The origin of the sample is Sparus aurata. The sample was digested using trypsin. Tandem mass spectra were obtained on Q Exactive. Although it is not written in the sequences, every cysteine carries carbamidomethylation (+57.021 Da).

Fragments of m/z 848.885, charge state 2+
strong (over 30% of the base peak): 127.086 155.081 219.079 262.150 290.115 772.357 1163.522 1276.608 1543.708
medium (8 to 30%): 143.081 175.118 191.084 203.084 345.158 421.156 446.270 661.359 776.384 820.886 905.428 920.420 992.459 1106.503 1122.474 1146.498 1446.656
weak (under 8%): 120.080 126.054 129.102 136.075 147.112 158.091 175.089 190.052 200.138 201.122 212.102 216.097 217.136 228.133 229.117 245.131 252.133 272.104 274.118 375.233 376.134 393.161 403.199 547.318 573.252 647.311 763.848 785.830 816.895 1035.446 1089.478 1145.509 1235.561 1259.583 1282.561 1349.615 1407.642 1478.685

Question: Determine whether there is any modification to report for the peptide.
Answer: No, nothing to report.

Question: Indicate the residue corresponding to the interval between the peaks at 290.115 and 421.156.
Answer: The distance between the peaks is 131.041, which fits the residue mass of methionine (M), 131.040.

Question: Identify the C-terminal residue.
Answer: R, arginine.

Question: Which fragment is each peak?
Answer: 175.118 is y_1+; 262.150 is y_2+; 375.233 is y_3+; 446.270 is y_4+; 547.318 is y_5+; 661.359 is y_6+; 776.384 is y_7+; 905.428 is y_8+; 992.459 is y_9+; 1106.503 is y_10+; 1163.522 is y_11+; 1276.608 is y_12+; 1407.642 is y_13+; 1478.685 is y_14+; 219.079 is b_2+; 290.115 is b_3+; 421.156 is b_4+; 158.091 is y_1-NH3+; 1089.478 is y_10-NH3+; 1145.509 is y_11-H2O+; 1146.498 is y_11-NH3+; 1259.583 is y_12-NH3+; 272.104 is b_3-H2O+; 573.252 is b_6-H2O+; 191.084 is a_2+; 393.161 is a_4+; 175.089 is internal-MA-CO; 201.122 is internal-LS; 203.084 is internal-MA; 216.097 is internal-NT; 217.136 is internal-ML-CO; 245.131 is internal-ML

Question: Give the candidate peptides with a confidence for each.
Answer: SMAMLGNSEDNTALSR
Assignment confidence: very high, 99%
Lower-ranked matches: nothing close

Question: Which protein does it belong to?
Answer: Sorting nexin-2 (SNX1, A0A671UAB7), residues 392 to 407.

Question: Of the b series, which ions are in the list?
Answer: b2, b3 and b4.

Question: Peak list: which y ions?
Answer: y1, y2, y3, y4, y5, y6, y7, y8, y9, y10, y11, y12, y13 and y14.